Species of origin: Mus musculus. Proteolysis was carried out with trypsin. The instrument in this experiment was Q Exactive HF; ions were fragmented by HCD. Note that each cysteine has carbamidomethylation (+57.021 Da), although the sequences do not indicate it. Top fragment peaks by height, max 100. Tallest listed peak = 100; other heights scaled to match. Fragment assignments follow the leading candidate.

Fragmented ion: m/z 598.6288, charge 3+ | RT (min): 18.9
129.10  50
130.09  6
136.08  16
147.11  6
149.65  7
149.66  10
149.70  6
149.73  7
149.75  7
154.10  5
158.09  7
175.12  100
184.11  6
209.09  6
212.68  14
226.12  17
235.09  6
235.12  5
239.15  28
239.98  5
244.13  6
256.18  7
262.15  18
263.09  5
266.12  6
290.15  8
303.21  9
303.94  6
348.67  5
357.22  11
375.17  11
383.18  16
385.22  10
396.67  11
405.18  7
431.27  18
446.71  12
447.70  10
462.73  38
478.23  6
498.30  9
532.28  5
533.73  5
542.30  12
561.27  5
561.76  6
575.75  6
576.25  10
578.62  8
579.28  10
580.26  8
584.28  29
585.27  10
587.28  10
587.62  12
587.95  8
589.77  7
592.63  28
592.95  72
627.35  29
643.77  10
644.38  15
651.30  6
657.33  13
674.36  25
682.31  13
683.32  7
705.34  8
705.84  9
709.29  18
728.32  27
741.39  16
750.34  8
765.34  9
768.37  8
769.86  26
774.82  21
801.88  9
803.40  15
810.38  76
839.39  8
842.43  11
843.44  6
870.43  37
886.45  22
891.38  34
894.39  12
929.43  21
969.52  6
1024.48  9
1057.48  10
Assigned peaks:
y1 175.12
y2 303.21
y3 431.27
y5 674.36
y7^2+ 462.73
y9^2+ 584.28
y11^2+ 705.34
y12^2+ 769.86
b2 256.18
b3 385.22
b4 498.30
b5 627.35
b6 741.39
b7 870.43
b8 969.52
b11^2+ 682.31
b13^2+ 810.38
y1-17 158.09
y4-18 542.30
y5-17 657.33
y9-17^2+ 575.75
y13-17^2+ 839.39
b2-17 239.15
b3-18^2+ 184.11
b13-17^2+ 801.88
a3 357.22
precursor-18^3+ 592.63
precursor-17^3+ 592.95
y11^2+ M+1 705.84
Possible identities:
1. VRELENEVENEQKR plus a sodium ion in place of a proton (+21.982 Da), site not determined (prob. 0.90)
From protein: Myosin-4 (Myh4, Q5SX39)